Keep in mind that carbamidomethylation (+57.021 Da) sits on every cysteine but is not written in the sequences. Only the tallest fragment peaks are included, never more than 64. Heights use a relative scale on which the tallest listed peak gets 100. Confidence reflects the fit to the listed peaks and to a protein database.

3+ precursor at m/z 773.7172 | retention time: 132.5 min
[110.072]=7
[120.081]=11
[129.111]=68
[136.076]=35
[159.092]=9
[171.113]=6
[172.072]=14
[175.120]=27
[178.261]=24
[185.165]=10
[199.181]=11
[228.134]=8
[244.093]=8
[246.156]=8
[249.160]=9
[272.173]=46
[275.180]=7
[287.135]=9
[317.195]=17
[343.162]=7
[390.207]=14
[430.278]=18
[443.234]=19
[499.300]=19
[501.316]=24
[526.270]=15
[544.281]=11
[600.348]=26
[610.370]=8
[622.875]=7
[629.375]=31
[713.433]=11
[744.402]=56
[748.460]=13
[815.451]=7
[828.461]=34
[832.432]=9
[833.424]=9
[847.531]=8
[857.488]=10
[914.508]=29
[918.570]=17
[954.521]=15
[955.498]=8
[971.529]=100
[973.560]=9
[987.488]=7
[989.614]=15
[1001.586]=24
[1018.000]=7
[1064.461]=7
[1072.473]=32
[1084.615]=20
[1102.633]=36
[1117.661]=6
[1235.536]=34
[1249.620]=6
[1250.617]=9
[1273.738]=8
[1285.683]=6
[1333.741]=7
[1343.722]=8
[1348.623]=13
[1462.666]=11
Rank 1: GNLTYEHEGAYLGGLDQALAAR, very high, 99%
Mods: none
Theoretical neutral mass: 2318.1291 Da
Intensity explained: 47%
Bond coverage: 14 of 21
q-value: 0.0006
Precursor neutral mass: 2318.130 Da
Ion assignments: y10 at 971.53, y7 at 744.40, Imm-Y at 136.08, b11 at 1235.54, b10 at 1072.47, y6 at 629.38, y9 at 914.51, y1 at 175.12, y5 at 501.32, y11 at 1084.62, y4 at 430.28, y3 at 317.20, b2 at 172.07, b12 at 1348.62, b14 at 1462.67, y8 at 857.49, DQ internal at 244.09, y2 at 246.16, NL internal at 228.13, y19^2 at 1018.00, GGLD internal at 343.16, Imm-H at 110.07, LG internal at 171.11

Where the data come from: The specimen is from Rhizobium etli CFN 42. For digestion, trypsin was used. Spectra were recorded on LTQ using HCD fragmentation.